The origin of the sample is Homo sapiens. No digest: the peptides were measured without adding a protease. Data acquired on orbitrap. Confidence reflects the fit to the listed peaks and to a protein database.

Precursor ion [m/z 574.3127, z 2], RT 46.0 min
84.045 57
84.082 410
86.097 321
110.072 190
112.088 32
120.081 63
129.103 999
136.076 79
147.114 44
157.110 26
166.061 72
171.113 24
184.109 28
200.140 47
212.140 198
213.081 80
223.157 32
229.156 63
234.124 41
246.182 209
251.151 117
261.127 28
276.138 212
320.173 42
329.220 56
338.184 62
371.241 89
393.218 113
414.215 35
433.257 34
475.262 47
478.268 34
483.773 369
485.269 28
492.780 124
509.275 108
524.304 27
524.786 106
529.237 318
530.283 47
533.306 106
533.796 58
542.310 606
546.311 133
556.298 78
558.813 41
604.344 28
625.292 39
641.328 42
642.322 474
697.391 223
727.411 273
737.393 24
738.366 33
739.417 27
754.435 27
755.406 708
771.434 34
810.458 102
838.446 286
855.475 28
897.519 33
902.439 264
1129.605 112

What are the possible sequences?
RQEDLIM[+15.9949]KV
Confidence in the match: 0.99

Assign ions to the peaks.
84.05 is imm. E-H2O, 84.08 is imm. K-NH3, 86.10 is imm. L/I, 112.09 is imm. R-NH3, 229.16 is y2-NH3+, 246.18 is y2+, 329.22 is y3-CH4SO+, 393.22 is y3+, 414.22 is b3+, 529.24 is b4+, 542.31 is parent-CH4SO++, 625.29 is b5-NH3+, 642.32 is b5+, 727.41 is a6+, 737.39 is b6-H2O+, 755.41 is b6+, 838.45 is b7-CH4SO+, 902.44 is b7+

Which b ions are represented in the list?
b3, b4, b5, b6 and b7.

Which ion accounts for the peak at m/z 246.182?
m/z 246.182 corresponds to y2+, i.e. the last 2 residues (KV), charge 1+.